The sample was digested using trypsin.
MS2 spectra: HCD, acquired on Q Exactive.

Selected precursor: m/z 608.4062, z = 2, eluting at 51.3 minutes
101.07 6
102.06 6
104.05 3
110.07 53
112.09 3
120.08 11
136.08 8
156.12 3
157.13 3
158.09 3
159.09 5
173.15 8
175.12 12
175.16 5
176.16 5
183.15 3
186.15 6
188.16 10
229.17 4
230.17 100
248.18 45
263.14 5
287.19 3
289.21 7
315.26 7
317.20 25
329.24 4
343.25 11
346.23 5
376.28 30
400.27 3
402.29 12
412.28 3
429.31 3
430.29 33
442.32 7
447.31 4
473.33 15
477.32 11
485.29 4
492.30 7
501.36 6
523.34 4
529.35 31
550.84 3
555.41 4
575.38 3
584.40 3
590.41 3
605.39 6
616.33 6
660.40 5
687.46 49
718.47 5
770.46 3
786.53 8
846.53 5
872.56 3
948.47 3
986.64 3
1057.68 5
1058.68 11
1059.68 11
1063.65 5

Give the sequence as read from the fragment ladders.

For the precursor at m/z 608.4062 in charge state 2+, the neutral mass is 1214.798 Da.

y series, C-terminal end first, starting from the mass of water plus a proton (19.018):
y1 376.28: +357.26 = K(+229.16)
y2 477.32: +101.04 = T
y3 590.41: +113.09 = L/I
y4 687.46: +97.05 = P
y5 786.53: +99.07 = V
What remains between the final y ion and the whole peptide (MH+)? 429.28 = a mass that would fit L/I + S, or T + V, after taking off the terminal +229.16

With a proton (1.007) as the starting point, the b ladder from the N-terminus reads:
b1 317.20: +316.19 = S with the terminal +229.16
b2 430.29: +113.09 = L/I
b3 529.35: +99.06 = V

The matched peptide is [TMT6plex]-SIVPLTK[TMT6plex], calculated mass 1214.800 Da. The mass differences alone cannot distinguish L from I.

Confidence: very strong
Marked peaks: y1 = 376.28 | y2 = 477.32 | y3 = 590.41 | y4 = 687.46 | y5 = 786.53 | b1 = 317.20 | b2 = 430.29 | b3 = 529.35 | b2-H2O = 412.28 | a1 = 289.21 | a2 = 402.29 | a3 = 501.36 | tag ion = 230.17